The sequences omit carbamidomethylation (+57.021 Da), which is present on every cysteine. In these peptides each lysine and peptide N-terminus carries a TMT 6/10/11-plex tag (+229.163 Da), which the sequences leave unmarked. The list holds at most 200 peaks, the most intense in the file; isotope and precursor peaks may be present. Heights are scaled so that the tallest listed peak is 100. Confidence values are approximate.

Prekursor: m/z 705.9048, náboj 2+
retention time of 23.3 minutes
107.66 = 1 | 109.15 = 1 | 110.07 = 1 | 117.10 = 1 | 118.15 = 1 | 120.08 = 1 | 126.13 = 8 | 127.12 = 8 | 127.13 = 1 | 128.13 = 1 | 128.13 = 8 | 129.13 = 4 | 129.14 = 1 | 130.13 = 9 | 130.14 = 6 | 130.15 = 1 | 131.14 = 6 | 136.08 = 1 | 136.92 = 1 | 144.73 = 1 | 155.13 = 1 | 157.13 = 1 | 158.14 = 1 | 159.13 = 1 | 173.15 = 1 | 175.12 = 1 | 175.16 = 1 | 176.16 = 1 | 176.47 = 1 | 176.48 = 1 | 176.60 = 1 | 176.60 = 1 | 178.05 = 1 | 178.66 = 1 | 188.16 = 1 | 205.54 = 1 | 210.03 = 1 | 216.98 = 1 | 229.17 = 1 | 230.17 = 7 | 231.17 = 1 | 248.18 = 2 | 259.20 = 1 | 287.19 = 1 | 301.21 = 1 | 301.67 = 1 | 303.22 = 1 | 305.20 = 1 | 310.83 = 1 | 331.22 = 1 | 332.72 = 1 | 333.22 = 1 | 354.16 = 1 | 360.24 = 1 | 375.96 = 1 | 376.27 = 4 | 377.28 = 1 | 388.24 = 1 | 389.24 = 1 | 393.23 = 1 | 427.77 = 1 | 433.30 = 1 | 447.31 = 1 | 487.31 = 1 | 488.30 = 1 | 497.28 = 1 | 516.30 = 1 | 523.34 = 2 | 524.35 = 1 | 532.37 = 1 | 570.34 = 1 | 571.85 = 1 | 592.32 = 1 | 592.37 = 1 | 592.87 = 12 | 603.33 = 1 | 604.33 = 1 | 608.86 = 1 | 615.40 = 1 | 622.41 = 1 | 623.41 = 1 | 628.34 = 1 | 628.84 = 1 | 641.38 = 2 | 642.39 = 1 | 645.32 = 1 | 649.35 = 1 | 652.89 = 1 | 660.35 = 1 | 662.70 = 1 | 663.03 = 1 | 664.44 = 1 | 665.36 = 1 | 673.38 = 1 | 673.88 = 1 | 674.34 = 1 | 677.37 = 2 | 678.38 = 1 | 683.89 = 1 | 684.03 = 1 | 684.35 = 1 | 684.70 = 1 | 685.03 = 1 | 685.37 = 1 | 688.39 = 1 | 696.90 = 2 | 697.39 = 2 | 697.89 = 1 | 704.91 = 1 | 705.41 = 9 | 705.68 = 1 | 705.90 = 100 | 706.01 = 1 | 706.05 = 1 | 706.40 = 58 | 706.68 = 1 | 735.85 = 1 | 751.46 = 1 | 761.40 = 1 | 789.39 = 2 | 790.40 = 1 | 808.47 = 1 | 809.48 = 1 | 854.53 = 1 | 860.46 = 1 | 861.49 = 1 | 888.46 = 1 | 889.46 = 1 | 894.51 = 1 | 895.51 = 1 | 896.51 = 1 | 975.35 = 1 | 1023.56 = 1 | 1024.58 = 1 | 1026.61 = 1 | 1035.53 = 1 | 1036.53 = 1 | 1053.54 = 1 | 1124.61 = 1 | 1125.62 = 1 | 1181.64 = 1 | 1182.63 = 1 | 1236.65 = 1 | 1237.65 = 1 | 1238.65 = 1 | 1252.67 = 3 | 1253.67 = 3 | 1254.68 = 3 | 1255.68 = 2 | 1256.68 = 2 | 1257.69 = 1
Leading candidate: GTQSGEVFK
Assignment confidence: almost certain
Other candidates: nothing close
Molecular formula: C57[13C]8H105N13[15N]2O19
Calculated monoisotopic mass: 1409.7920 Da
Precursor mass error: +2.1 ppm
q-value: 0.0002
Protein: Chaperone protein DnaJ (dnaJ, A0ABX6NNV1)
Observed mass: 1409.795 Da
Stretches of unproven order: none
Identified fragments: y1 +K at 376.27, y2 +F at 523.34, y3 +V at 622.41, y4 +E at 751.46, y5 +G at 808.47, y6 +S at 895.51, y7 +Q at 1023.56, y8 +T at 1124.61, b1 +G at 287.19, b2 +T at 388.24, b3 +Q at 516.30, b4 +S at 603.33, b5 +G at 660.35, b6 +E at 789.39, b7 +V at 888.46, b8 +F at 1035.53, a1 at 259.20, a2 at 360.24, a3 at 488.30, a6 at 761.40, a7 at 860.46, prec-H2O 2+ at 696.90, prec 2+ at 705.90, immonium F at 120.08, cleaved tag at 230.17, tag reporter at 126.13, tag reporter at 127.12, tag reporter at 127.13, tag reporter at 128.13, tag reporter at 128.13, tag reporter at 129.13, tag reporter at 129.14, tag reporter at 130.13, tag reporter at 130.14, tag reporter at 130.15, tag reporter at 131.14, cleaved tag M+1 at 231.17, y1 M+1 at 377.28, b2 M+1 at 389.24, y2 M+1 at 524.35, b4 M+1 at 604.33, y3 M+1 at 623.41, prec-H2O 2+ M+1 at 697.39, prec 2+ M+1 at 706.40, b6 M+1 at 790.40, y5 M+1 at 809.48, b7 M+1 at 889.46, y6 M+1 at 896.51, b8 M+1 at 1036.53, y8 M+1 at 1125.62

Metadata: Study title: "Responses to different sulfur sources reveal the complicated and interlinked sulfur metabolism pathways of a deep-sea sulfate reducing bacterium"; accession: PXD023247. The biological material was derived from Oceanidesulfovibrio marinus. Sample details: run type: fraction series; strain: CS1; material: cells. Cleavage enzyme: trypsin. Mass spectrometer: Q Exactive Plus. Fragmentation method: HCD.